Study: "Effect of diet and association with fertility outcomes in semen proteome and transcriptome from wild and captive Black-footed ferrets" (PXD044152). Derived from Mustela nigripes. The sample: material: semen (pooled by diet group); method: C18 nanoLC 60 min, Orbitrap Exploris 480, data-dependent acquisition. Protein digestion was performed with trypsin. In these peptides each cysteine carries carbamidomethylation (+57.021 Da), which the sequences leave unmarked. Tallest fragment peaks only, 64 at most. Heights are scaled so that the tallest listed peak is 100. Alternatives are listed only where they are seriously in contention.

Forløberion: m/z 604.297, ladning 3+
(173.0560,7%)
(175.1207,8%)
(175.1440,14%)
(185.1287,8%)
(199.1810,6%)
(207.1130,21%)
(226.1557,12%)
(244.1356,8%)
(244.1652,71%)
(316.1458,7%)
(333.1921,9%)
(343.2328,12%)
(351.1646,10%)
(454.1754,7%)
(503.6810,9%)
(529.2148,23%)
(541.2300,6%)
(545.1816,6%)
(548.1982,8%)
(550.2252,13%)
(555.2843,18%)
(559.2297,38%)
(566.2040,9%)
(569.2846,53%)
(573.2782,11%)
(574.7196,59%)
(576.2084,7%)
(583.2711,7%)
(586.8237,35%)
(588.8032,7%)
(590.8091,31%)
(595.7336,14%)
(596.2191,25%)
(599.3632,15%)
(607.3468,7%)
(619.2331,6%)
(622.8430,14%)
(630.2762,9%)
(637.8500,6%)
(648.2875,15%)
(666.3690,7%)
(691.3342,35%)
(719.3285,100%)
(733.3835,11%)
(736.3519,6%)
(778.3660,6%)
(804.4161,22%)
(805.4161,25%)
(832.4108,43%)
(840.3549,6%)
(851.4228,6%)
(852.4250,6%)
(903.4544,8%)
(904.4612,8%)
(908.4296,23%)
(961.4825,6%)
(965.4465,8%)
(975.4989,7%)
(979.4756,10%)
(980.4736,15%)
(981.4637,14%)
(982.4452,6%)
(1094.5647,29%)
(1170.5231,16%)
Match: RPCFSALAGDETYVPK, probability 0.99
PTMs: only the fixed ones
Calculated monoisotopic mass: 1809.8720 Da
Intensity explained: 37%
Cleavages seen: 8 of 15
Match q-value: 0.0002
Ions assigned:
- 244.1652: y2
- 343.2328: y3
- 607.3468: y5
- 851.4228: y7
- 908.4296: y8
- 979.4756: y9
- 648.2875: b5
- 719.3285: b6
- 832.4108: b7
- 903.4544: b8
- 226.1557: y2-18
- 630.2762: b5-18
- 351.1646: b6-18^2
- 691.3342: a6
- 804.4161: a7
- 852.4250: y7 M+1
- 904.4612: b8 M+1